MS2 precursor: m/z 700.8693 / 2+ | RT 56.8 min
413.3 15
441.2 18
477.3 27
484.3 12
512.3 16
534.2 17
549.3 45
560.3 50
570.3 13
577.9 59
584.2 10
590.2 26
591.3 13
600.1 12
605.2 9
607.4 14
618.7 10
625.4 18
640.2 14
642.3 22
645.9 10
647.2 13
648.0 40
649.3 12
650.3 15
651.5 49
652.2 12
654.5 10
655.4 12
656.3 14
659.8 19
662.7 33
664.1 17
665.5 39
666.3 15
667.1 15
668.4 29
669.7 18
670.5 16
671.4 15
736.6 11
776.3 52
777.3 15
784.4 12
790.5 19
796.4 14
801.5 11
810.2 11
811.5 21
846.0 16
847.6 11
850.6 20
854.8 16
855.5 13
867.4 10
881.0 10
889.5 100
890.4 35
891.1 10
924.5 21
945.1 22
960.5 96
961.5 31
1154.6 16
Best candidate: VFGHALE(cam)ISNTR
Match confidence: favoured
Ion assignments:
413.3 15 a4+
441.2 18 b4+
477.3 27 y4+
484.3 12 a5+
512.3 16 b5+
534.2 17 n/a
549.3 45 y9++
560.3 50 n/a
570.3 13 n/a
577.9 59 y10++
584.2 10 n/a
590.2 26 y5+
591.3 13 y5+ isotope
600.1 12 n/a
605.2 9 n/a
607.4 14 n/a
618.7 10 n/a
625.4 18 b6+
640.2 14 n/a
642.3 22 n/a
645.9 10 n/a
647.2 13 n/a
648.0 40 n/a
649.3 12 n/a
650.3 15 n/a
651.5 49 y11++
652.2 12 n/a
654.5 10 n/a
655.4 12 n/a
656.3 14 n/a
659.8 19 n/a
662.7 33 n/a
664.1 17 n/a
665.5 39 n/a
666.3 15 n/a
667.1 15 n/a
668.4 29 n/a
669.7 18 n/a
670.5 16 n/a
671.4 15 n/a
736.6 11 n/a
776.3 52 y6+
777.3 15 y6+ isotope
784.4 12 n/a
790.5 19 n/a
796.4 14 n/a
801.5 11 n/a
810.2 11 n/a
811.5 21 b7+
846.0 16 n/a
847.6 11 n/a
850.6 20 n/a
854.8 16 n/a
855.5 13 n/a
867.4 10 n/a
881.0 10 n/a
889.5 100 y7+
890.4 35 y7+ isotope
891.1 10 n/a
924.5 21 b8+
945.1 22 n/a
960.5 96 y8+
961.5 31 y8+ isotope
1154.6 16 y10+

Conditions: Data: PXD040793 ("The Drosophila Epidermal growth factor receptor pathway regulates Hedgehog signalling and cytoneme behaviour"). Organism of origin: Drosophila melanogaster. Sample conditions: material: whole larvae; genotype: act-Gal4, Gal80ts > UAS-Ihog-RFP; treatment: RFP-Trap pull-down of Ihog-RFP; time: 18 h transgene expression; extract: RFP-Trap immunoprecipitate. The digesting enzyme was trypsin. Fragmentation was carried out by CID, with LTQ Orbitrap Velos as the instrument. Fragment m/z values are accurate only to about 0.5.